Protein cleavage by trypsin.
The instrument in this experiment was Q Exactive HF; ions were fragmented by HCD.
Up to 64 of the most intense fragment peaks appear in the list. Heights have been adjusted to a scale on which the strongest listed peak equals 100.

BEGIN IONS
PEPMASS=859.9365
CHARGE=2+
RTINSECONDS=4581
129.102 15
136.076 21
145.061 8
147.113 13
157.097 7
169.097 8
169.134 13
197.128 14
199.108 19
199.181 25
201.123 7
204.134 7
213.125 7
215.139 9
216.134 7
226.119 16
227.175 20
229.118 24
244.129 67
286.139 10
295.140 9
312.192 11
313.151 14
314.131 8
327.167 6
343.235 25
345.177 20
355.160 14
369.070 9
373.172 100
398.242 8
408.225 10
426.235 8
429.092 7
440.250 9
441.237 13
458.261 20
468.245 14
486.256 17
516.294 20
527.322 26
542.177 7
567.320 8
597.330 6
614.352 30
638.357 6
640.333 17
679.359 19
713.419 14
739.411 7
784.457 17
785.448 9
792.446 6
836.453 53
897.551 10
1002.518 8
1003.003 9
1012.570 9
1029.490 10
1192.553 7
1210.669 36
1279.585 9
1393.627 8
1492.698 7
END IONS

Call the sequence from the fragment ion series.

The precursor sits at m/z 859.9365 with charge 2+, so the neutral mass is 1717.858 Da.

Here is the y series, read from the C-terminus and starting from water plus a proton (19.018):
y1 147.113: +128.095 = K
y2 204.134: +57.021 = G
y? 567.320: +363.186 = residues not identified by this step
y? 638.357: +71.037 = A
y? 1029.490: +391.133 = residues not identified by this step
y? 1192.553: +163.063 = Y
y? 1279.585: +87.032 = S
y? 1393.627: +114.042 = N
y? 1492.698: +99.071 = V
From the last y ion up to MH+: 226.17 = a mass that would fit L/I + L/I

From a start of one proton (1.007), the b ions read from the N-terminal end:
b2 227.175: +226.168 = a mass that would fit L/I + L/I
b? 527.322: +300.147 = residues not identified by this step

Sequence with mass gaps: [226.168 Da]VNSY[391.133 Da]A[363.186 Da]GK.

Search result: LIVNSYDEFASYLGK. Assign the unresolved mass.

LI accounts for the 226.168 gap (calc. 226.168).
DEF accounts for the 391.133 gap (calc. 391.138).
SYL accounts for the 363.186 gap (calc. 363.179).
Total: 1717.856 Da calculated, 1717.858 Da from the precursor.

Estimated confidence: firm
Fragment matches:
mz,ion
129.102,y_1-18
136.076,immonium Y
147.113,y_1
199.181,a_2
204.134,y_2
227.175,b_2
527.322,b_5
567.320,y_5
638.357,y_6
1029.490,y_9
1192.553,y_10
1279.585,y_11
1393.627,y_12
1492.698,y_13